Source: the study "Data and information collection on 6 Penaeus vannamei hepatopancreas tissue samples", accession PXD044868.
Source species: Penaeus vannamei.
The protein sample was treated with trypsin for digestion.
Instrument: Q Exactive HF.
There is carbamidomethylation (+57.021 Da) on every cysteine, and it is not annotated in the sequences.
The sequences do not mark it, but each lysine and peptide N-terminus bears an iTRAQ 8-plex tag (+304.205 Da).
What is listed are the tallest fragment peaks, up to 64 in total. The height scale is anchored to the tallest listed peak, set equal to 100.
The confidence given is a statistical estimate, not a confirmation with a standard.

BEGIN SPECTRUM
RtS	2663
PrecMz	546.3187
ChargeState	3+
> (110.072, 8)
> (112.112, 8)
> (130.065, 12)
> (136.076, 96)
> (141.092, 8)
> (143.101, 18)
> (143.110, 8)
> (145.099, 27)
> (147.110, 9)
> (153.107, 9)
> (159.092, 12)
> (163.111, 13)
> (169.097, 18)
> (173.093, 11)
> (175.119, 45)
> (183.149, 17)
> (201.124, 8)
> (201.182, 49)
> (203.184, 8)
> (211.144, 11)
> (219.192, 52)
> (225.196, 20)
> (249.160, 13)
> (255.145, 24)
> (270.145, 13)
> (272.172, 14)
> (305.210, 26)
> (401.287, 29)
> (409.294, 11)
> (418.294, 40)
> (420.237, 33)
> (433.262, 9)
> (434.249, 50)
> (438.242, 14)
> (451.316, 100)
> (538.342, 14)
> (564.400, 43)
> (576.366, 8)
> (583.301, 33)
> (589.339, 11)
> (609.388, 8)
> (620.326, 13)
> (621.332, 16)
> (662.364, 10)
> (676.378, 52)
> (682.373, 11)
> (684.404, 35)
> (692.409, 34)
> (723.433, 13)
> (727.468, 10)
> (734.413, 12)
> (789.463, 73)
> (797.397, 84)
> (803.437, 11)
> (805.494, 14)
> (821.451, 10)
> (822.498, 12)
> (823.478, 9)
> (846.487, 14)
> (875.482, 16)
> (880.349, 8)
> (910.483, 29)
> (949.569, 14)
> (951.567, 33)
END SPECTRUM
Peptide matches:
  DYVDLYLK	0.99
Molecular formula: C63[13C]14H121N15[15N]2O21
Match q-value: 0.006
Protein match: DNA topoisomerase 2 (C7M84_004026, A0A3R7MIC9)
Protein positions: 271-278
Assignments: imm. Y (136.08), whole tag (305.21), b1+ (420.24), y1+ (451.32), y2+ (564.40), b2+ (583.30), b3+ (682.37), y3+ (727.47), b4+ (797.40), b5+ (910.48)